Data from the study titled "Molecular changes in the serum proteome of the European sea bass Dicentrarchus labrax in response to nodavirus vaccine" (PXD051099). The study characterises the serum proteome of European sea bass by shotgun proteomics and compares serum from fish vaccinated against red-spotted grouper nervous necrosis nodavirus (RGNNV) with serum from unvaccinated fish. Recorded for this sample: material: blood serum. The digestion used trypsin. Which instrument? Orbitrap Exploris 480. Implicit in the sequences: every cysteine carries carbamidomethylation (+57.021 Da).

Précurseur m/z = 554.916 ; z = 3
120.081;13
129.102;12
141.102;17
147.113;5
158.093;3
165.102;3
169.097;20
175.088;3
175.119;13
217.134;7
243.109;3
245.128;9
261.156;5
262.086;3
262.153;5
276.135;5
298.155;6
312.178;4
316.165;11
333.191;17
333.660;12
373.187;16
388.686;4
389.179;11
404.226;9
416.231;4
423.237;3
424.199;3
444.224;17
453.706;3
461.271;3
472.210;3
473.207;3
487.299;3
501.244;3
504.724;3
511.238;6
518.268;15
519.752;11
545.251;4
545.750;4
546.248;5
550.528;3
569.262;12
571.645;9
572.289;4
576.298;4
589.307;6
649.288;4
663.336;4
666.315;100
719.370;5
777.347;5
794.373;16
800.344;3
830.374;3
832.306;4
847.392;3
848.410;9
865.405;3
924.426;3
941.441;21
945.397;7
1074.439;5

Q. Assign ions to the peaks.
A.
y1-NH3: 158.093
y1: 175.119
y2-NH3: 245.128
y2: 262.153
y3-NH3: 316.165
y3: 333.191
y4: 404.226
b4: 423.237
b8^2+: 473.207
y5-NH3: 501.244
y5: 518.268
y6-NH3: 572.289
y6: 589.307
b7: 830.374
b8: 945.397
b9: 1074.439

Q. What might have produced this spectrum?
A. ITAHYEDDEANAASR, 0.99

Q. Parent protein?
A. Complement C4B (Chido/Rodgers blood group) (LOC127366977, A0A8C4ES51), residues 207 to 221.

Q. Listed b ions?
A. b4, b7, b8 and b9.

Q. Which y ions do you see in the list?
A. y1, y2, y3, y4, y5 and y6.